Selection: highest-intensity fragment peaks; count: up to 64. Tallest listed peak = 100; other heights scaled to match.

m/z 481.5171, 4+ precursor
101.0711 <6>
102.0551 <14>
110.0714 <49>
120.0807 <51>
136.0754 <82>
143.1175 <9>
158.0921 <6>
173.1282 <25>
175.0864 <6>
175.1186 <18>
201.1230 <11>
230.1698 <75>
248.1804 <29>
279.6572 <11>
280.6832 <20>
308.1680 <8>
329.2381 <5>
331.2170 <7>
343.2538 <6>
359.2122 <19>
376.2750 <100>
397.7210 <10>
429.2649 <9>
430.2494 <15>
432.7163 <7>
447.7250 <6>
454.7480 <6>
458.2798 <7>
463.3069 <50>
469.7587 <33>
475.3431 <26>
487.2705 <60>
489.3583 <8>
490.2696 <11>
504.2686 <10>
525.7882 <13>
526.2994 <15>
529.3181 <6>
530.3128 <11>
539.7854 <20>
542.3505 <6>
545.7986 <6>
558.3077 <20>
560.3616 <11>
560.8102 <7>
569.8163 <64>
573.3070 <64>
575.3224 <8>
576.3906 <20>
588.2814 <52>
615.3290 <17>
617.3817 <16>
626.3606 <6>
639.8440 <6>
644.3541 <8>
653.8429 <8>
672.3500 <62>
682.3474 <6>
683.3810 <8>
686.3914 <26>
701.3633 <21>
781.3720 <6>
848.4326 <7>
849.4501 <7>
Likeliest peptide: (+229.16)-EAGAGGLSIAVEGPSK(+229.16) plus a sodium ion in place of a proton (+21.982 Da), site not determined
Est. probability: 0.90
Peak assignments: 376.2750 y1 | 463.3069 y2 | 560.3616 y3 | 280.6832 y3++ | 617.3817 y4 | 469.7587 y7++ | 526.2994 y8++ | 569.8163 y9++ | 626.3606 y10++ | 683.3810 y12++ | 359.2122 b1 | 430.2494 b2 | 487.2705 b3 | 558.3077 b4 | 615.3290 b5 | 672.3500 b6 | 542.3505 y3-H2O | 560.8102 y9-H2O++ | 331.2170 a1 | 530.3128 a4 | 644.3541 a6 | 173.1282 int. LS-CO | 201.1230 int. LS | 102.0551 E immonium | 230.1698 cleaved tag

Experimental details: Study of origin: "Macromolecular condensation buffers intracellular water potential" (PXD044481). The specimen is from Mus musculus. Experimental condition: material: primary lung fibroblasts; tmt channels: control, hypoosmotic, hyperosmotic, low temperature, high temperature (duplicates) mixed in one run. The protease used was trypsin. Fragment spectra were generated by HCD and measured on Q Exactive.